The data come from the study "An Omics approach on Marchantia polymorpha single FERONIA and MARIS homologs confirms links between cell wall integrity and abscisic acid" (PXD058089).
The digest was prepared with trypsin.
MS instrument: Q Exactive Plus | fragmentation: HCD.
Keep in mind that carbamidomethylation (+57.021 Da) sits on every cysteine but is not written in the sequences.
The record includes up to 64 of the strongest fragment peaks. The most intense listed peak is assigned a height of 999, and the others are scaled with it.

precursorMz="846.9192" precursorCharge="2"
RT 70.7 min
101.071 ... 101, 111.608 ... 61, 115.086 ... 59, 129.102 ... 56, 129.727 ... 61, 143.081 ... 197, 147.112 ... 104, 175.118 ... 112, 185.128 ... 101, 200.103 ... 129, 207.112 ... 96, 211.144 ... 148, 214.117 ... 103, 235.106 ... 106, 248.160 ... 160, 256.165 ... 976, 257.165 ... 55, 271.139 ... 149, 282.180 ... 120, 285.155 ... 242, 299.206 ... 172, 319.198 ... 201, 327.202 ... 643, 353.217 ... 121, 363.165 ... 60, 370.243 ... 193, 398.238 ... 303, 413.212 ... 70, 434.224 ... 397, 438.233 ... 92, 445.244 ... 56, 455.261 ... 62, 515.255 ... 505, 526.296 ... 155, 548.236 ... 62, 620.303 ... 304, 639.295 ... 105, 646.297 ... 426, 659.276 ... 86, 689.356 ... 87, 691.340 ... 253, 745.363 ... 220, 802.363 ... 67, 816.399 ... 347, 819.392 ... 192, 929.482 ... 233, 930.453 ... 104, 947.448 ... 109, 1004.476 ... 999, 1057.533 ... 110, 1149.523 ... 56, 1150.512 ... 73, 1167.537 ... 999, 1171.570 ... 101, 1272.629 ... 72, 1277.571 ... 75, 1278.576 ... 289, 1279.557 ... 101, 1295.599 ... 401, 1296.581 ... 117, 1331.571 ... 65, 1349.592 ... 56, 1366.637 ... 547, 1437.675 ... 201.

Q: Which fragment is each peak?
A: y1 +K 147.11, y2 +T 248.16, y3 +A 319.20, y4 +D 434.22, y5 +W 620.30, y6 +A 691.34, y7 +Q 819.39, y8 +Q 947.45, y9 +G 1004.48, y10 +Y 1167.54, y11 +Q 1295.60, y12 +A 1366.64, y13 +A 1437.68, b2 +AA 143.08, b3 +L 256.17, b4 +A 327.20, b5 +A 398.24, b6 +Q 526.30, b7 +Y 689.36, y1-H2O 129.10, y7-NH3 802.36, y10-H2O 1149.52, y10-NH3 1150.51, y11-NH3 1278.58, y11-H2O 2+ 639.30, y12-NH3 1349.59, a2 115.09, a4 299.21, a5 370.24, AL internal 185.13, AQ internal 200.10, AAQ internal 271.14, AQY internal 363.17, immonium Q 101.07

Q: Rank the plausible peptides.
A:
  AALAAQYGQQAWDATK (confident, 99%)

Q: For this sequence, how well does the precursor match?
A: theoretical_mz=846.9206; error=-1.7 ppm.

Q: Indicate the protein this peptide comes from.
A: Uncharacterized protein (AXG93_1793s1280, A0A176WJ48), residues 55 to 70.